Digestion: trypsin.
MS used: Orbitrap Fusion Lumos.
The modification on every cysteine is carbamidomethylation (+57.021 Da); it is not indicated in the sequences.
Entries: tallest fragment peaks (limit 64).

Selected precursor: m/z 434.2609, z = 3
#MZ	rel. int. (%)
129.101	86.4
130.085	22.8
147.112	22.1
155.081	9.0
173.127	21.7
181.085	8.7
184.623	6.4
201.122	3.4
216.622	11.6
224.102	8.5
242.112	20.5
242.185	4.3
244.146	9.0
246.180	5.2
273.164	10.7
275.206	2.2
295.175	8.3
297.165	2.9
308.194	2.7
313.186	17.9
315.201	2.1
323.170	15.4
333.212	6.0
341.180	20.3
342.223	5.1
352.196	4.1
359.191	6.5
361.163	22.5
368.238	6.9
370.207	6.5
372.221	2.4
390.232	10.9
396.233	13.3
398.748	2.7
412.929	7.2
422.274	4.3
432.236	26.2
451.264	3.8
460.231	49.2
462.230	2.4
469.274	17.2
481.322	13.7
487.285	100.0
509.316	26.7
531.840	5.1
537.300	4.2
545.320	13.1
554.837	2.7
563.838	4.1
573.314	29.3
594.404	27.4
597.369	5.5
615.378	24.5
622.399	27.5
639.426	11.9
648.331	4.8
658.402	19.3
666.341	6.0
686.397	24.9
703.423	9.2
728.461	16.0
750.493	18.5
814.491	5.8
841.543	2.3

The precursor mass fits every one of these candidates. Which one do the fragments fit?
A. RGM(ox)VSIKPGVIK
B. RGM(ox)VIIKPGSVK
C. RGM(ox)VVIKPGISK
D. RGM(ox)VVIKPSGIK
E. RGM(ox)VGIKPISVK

B, sequence RGM(ox)VIIKPGSVK.

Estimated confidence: 99%
Assignments:
- y1-18, 129.10
- y1-17, 130.09
- y1, 147.11
- PG internal, 155.08
- b3^2, 181.09
- PGS-18 internal, 224.10
- PGS internal, 242.11
- IK internal, 242.19
- y5^2, 244.15
- y2, 246.18
- b3-64, 297.17
- y6^2, 308.19
- y3-18, 315.20
- y3, 333.21
- PGSV internal, 341.18
- b3, 361.16
- KPGS internal, 370.21
- y4-18, 372.22
- y4, 390.23
- b4-64, 396.23
- b7-18^2, 398.75
- precursor-64^3, 412.93
- a4, 432.24
- b4, 460.23
- y5-18, 469.27
- y5, 487.29
- b5-64, 509.32
- a5, 545.32
- y11-18^2, 563.84
- b5, 573.31
- y6-18, 597.37
- y6, 615.38
- b6-64, 622.40
- a6, 658.40
- b6, 686.40
- y7, 728.46
- b7-64, 750.49
- b7, 814.49
- y8, 841.54